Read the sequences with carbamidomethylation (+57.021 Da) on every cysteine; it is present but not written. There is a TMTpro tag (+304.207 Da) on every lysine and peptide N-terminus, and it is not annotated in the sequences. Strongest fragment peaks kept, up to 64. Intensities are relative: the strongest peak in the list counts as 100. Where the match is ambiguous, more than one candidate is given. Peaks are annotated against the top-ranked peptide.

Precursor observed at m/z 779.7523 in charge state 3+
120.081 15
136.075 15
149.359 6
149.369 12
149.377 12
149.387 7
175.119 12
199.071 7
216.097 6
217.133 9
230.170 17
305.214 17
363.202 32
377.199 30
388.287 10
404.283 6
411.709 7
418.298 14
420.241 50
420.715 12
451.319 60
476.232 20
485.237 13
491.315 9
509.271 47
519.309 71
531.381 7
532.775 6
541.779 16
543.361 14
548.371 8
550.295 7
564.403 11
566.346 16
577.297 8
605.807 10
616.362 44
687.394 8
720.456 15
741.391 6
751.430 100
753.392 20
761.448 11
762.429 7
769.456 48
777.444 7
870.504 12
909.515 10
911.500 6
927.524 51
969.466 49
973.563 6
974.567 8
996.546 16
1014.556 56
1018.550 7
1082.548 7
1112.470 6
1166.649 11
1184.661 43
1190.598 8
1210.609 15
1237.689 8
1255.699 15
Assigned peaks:
* 175.119 = y1 +R
* 543.361 = y5
* 769.456 = y7 +PE
* 870.504 = y8 +T
* 927.524 = y9 +G
* 1014.556 = y10 +S
* 1184.661 = y12 +GL
* 1255.699 = y13 +A
* 509.271 = b2 +GM(+15.99)
* 753.392 = b4 +PF
* 969.466 = b6 +SE
* 1082.548 = b7 +L
* 1210.609 = b9 +AG
* 909.515 = y9-H2O
* 996.546 = y10-H2O
* 1166.649 = y12-H2O
* 1237.689 = y13-H2O
* 1018.550 = b7-CH4SO
* 120.081 = Imm-F
* 305.214 = tag ion
Putative peptide: GM(+15.99)PFSELAGLSGTPEGLVVR
Assignment confidence: 99%
Mods: oxidation on M2
Monoisotopic mass: 2336.2371 Da
Mass error: -0.9 ppm
Explained intensity: 39%
Backbone bonds with an ion: 12 of 19
Source protein: Superkiller complex protein 2 (SKIC2, Q15477)
Location: 1179-1198
Protein's organism: Homo sapiens
Observed mass: 2336.235 Da
Residues whose order the peaks leave open: G1-M2, P3-F4, S5-E6, P14-E15, G16-V19

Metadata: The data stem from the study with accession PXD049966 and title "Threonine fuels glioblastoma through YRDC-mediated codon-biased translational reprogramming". The sample was prepared from Homo sapiens. Digestion protease: trypsin. Acquisition: HCD on Orbitrap Fusion Lumos.